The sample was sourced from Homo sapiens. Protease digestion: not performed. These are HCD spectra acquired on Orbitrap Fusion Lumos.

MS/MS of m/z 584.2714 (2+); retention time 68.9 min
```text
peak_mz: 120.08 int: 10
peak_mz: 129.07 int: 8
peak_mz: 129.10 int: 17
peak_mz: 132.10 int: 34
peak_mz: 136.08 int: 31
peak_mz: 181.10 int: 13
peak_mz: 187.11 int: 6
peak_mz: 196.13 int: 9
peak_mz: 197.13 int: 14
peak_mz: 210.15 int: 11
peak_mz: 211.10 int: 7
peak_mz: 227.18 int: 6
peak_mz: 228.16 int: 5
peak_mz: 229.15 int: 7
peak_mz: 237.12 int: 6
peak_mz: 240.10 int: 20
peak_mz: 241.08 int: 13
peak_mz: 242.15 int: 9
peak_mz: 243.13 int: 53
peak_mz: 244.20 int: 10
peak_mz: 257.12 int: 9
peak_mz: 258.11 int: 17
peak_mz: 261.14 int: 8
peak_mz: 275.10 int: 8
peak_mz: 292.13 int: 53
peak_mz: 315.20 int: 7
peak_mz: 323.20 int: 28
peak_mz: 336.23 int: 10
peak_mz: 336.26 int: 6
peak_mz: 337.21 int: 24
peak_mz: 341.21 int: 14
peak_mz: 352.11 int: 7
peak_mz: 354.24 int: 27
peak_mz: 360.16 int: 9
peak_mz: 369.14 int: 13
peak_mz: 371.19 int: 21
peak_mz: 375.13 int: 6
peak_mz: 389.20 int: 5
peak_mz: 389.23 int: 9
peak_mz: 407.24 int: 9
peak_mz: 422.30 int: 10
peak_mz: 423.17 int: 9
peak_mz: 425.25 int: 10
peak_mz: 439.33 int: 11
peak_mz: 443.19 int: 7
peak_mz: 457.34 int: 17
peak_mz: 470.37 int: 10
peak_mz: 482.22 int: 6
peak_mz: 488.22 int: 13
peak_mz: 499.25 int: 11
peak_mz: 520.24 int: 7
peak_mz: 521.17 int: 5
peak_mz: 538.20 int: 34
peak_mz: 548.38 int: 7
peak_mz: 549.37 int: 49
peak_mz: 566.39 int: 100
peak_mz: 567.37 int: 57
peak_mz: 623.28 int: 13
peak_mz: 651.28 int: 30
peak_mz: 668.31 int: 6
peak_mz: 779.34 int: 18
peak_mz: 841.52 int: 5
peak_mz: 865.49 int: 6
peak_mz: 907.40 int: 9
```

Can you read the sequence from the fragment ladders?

Precursor (2+) at m/z 584.2714: neutral mass 1166.528 Da.

We read the y series from the C-terminus, starting from water plus a proton (19.018):
y1 132.10: +113.08 = L/I
y2 261.14: +129.04 = E
y3 389.20: +128.06 = Q
From the end of the y ladder to the whole peptide (MH+): 778.34 = a gap, not read here

b ions in order from the N-terminus, measured from a proton (1.007):
b2 292.13: +291.12 = a mass that would fit Q + Y
b3 423.17: +131.04 = M
b4 538.20: +115.03 = D
b5 651.28: +113.08 = L/I
b6 779.34: +128.06 = Q
b7 907.40: +128.06 = Q
Remainder from the last b ion to MH+ minus water: 242.12 = a mass that would fit E + L/I, or K + N

Result: [291.12]MDLQQEL, incomplete where a mass is shown. L is written for L/I.

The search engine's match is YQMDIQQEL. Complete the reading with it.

- YQ: calculated 291.122, observed 291.12
Whole peptide: calculated 1166.528 Da, measured 1166.528.

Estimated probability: 0.99
Ions assigned:
y1 132.10
imm Y 136.08
y2-H2O 243.13
y2 261.14
b2-NH3 275.10
b2 292.13
internal MDI 360.16
y3-H2O 371.19
internal QMD 375.13
y3 389.20
b3 423.17
internal QMDI 488.22
y4-H2O 499.25
b4-NH3 521.17
b4 538.20
a5 623.28
b5 651.28
b6 779.34
b7 907.40